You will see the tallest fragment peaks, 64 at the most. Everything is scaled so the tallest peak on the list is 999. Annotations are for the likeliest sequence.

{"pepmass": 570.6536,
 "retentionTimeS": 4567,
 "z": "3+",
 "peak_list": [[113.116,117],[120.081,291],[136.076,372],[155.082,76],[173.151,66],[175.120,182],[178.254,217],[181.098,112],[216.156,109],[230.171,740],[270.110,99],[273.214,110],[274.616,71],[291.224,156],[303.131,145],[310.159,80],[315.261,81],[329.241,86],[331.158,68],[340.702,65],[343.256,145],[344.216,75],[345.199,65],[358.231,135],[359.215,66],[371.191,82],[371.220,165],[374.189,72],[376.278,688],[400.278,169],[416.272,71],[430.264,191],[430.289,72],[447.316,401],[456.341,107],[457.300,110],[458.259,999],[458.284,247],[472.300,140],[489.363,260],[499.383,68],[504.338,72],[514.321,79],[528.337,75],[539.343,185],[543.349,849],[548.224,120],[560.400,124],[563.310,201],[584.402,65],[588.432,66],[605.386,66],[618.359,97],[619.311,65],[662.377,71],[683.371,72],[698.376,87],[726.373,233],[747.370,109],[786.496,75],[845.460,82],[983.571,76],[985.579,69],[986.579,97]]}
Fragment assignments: 230.171 intact tag | 358.231 b1 | 376.278 y1 | 489.363 y2 | 588.432 y3 | 619.311 b3 | 683.371 b4-CH4SO | 747.370 b4 | 786.496 y5-CH4SO
Interpretation: (+229.16)-QM(+15.99)NQIM(+15.99)DVIK(+229.16) - strong
PTMs: a TMT 6/10/11-plex tag on the N-terminus, oxidation on M2, oxidation on M6 and a TMT 6/10/11-plex tag on K10
Theoretical neutral mass: 1708.9258 Da
Mass error: +7.7 ppm
Source protein: Valine--tRNA ligase (valS, B8FVG4)
Position in protein: 725-734
Protein's organism: Desulfitobacterium hafniense
Measured neutral mass: 1708.939 Da
Residues the ladder does not order: M2-N3, I5-D7

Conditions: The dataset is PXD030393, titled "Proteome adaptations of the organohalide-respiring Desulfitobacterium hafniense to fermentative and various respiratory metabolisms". organism=Desulfitobacterium hafniense DCB-2. Conditions of this sample: strain: DCB-2; material: cells; extract: OFF-Gel peptide fraction; fraction: 06. Peptides were produced with trypsin as the protease. Note that the data were acquired on Orbitrap Fusion Lumos with HCD fragmentation.